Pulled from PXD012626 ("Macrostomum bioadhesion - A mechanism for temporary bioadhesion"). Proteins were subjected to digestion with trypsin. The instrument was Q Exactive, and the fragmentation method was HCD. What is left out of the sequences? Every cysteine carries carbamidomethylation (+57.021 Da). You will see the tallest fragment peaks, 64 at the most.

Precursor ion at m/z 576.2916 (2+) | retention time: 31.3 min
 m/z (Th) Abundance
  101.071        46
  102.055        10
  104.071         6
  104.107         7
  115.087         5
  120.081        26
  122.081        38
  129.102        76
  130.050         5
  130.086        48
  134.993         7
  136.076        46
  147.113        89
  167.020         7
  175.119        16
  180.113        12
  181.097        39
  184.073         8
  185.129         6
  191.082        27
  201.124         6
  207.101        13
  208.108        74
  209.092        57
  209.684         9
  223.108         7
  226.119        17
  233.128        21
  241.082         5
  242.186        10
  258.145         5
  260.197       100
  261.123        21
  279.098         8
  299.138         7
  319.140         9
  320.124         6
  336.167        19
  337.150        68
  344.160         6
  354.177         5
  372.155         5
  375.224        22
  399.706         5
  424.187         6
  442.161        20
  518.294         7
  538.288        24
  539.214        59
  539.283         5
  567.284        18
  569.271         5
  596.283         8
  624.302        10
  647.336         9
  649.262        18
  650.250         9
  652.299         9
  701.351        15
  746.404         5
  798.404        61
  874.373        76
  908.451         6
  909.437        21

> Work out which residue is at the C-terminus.
Lysine (K)

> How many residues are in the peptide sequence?
Number of residues: 9.

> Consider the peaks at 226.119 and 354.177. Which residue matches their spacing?
The interval measures 128.058 and matches glutamine (Q), residue mass 128.059.

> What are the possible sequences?
QPQPYYDIK 99%

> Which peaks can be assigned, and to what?
* 101.071 = a1
* 129.102 = y1-H2O
* 130.086 = y1-NH3
* 136.076 = imm. Y
* 147.113 = y1
* 208.108 = b2-H2O
* 209.092 = b2-NH3
* 226.119 = b2
* 233.128 = internal-PY-CO
* 242.186 = y2-H2O
* 260.197 = y2
* 261.123 = internal-PY
* 279.098 = internal-YD
* 336.167 = b3-H2O
* 337.150 = b3-NH3
* 354.177 = b3
* 375.224 = y3
* 399.706 = y6++
* 424.187 = internal-PYY
* 442.161 = internal-YYD
* 538.288 = y4
* 539.214 = internal-PYYD
* 567.284 = precursor-H2O++
* 596.283 = b5-H2O
* 652.299 = internal-PYYDI
* 701.351 = y5
* 798.404 = y6
* 874.373 = b7-H2O
* 908.451 = y7-H2O
* 909.437 = y7-NH3